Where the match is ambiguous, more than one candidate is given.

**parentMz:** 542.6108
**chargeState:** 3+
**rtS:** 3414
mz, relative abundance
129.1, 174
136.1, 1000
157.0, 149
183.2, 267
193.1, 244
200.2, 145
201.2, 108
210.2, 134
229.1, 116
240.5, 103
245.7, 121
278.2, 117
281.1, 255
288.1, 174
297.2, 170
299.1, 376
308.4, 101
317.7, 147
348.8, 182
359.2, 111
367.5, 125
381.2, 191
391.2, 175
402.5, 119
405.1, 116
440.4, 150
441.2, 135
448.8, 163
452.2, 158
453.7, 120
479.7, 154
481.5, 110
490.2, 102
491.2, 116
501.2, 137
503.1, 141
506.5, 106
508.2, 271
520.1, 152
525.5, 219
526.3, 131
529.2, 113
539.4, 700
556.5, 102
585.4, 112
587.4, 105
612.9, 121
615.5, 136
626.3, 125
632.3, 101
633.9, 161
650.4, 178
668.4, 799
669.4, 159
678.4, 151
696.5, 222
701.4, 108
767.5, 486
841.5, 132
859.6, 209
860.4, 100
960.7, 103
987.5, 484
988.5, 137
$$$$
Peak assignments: 381.2 is y3 +YAK, 452.2 is y4 +A, 539.4 is y5 +S, 668.4 is y6 +E, 767.5 is y7 +V, 987.5 is y9 +GY, 696.5 is b7, 348.8 is b7++, 859.6 is b8 +Y, 479.7 is b9++ +V, 129.1 is y1-H2O, 650.4 is y6-H2O, 210.2 is b2-H2O, 297.2 is a3, 200.2 is a2 or y2-H2O, 136.1 is Imm-Y, 669.4 is y6 isotope, 860.4 is b8 isotope, 988.5 is y9 isotope
Suggested sequence: QVPNSIGYVESAYAK
Confidence: confident, 99%
Formula: C73H112N18O24
Calculated mass: 1624.8097 Da
Mass error: +0.5 ppm
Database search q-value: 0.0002
Measured neutral mass: 1624.811 Da

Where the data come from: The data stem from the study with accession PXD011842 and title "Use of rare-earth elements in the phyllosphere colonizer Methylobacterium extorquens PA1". Sample origin: Methylorubrum extorquens PA1. Recorded for this sample: strain: PA1; material: bacterial cells; setting: in planta (Arabidopsis thaliana phyllosphere). The peptides come from proteins digested with trypsin. The mass spectrometer used was Orbitrap Fusion, with HCD as the fragmentation method. The fragment scans are low resolution (about ±0.5 m/z).